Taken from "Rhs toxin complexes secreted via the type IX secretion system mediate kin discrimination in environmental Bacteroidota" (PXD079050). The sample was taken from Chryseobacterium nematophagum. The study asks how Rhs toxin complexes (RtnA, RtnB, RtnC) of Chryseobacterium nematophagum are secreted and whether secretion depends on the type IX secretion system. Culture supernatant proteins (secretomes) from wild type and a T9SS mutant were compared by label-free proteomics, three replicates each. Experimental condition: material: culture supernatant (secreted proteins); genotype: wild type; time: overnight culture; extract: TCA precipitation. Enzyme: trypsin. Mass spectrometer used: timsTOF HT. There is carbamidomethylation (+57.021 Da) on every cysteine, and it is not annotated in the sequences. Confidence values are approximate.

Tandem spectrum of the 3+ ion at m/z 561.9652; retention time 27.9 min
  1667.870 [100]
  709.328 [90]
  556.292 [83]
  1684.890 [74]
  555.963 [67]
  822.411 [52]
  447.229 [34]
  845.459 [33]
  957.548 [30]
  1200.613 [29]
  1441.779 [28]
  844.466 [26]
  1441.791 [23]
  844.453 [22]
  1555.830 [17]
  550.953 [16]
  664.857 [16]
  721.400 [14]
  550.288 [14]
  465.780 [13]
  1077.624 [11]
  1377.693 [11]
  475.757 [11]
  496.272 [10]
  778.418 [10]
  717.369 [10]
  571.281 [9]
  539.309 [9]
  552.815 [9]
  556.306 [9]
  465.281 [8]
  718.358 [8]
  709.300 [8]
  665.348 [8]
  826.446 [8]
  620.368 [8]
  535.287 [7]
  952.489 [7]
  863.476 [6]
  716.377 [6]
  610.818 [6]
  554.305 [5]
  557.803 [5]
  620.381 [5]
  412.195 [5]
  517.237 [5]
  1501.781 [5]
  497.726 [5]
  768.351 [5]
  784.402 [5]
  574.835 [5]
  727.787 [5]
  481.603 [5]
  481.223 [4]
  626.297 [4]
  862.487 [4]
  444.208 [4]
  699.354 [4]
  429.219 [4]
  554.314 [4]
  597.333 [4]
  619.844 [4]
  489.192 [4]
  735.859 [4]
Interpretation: QNLKSYKIFDQSGR [99%]
Modifications: none; Theoretical neutral mass: 1682.8740 Da; Backbone bonds with an ion: 8 of 13; From protein: T9SS C-terminal target domain-containing protein (D1632_13610, A0A3M7L9H3); Position in protein: 223-236; Organism: Chryseobacterium nematophagum; Observed mass: 1682.874 Da
Assignments: y4 447.229, y6 +FD 709.328, y7 +I 822.411, y8(2+) +K 475.757, y10 +SY 1200.613, y11(2+) +K 664.857, y12 +L 1441.779, y12(2+) 721.400, y13 +N 1555.830, y13(2+) 778.418, b7 862.487, y4-H2O 429.219, b6-H2O 716.377, b6-NH3 717.369, b7-H2O 844.466, b7-NH3 845.459, b8-H2O 957.548, b9-H2O(2+) 552.815, b10-NH3(2+) 610.818, b12-NH3(2+) 718.358, parent-H2O(3+) 555.963, parent-NH3(3+) 556.292